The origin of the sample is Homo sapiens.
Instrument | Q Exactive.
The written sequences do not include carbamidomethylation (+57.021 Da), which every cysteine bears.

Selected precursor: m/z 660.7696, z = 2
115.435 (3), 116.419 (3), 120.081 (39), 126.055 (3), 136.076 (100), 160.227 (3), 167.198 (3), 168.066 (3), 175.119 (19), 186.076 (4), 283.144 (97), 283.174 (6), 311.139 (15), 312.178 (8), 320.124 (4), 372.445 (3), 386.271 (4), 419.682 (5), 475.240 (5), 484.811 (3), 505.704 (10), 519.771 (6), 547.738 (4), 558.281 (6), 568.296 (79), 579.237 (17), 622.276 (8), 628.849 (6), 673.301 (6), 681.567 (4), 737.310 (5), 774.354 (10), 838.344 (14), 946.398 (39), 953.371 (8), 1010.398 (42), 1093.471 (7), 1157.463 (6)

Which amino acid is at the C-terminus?
Arginine, R.

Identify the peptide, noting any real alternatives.
YFGDTDM[Oxidation]YHR
Confidence: firm
Lower-ranked matches: -

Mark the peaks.
120.08 immonium F | 136.08 immonium Y | 175.12 y(1) | 283.14 a(2) | 311.14 b(2) | 312.18 y(2) | 320.12 int(FGD) | 419.68 y(6)(2+) | 475.24 y(3) | 505.70 y(8)(2+) | 558.28 y(4)-CH4SO | 579.24 y(9)(2+) | 622.28 y(4) | 673.30 y(5)-CH4SO | 737.31 y(5) | 774.35 y(6)-CH4SO | 838.34 y(6) | 946.40 y(8)-CH4SO | 953.37 y(7) | 1010.40 y(8) | 1093.47 y(9)-CH4SO | 1157.46 y(9)

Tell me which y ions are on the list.
y1, y2, y3, y4, y5, y6, y7, y8 and y9.

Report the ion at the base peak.
Identity of m/z 136.076: immonium Y - the immonium ion of tyrosine.

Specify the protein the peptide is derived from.
DnaJ homolog subfamily B member 12 (DNAJB12, Q9NXW2), residues 345 to 354.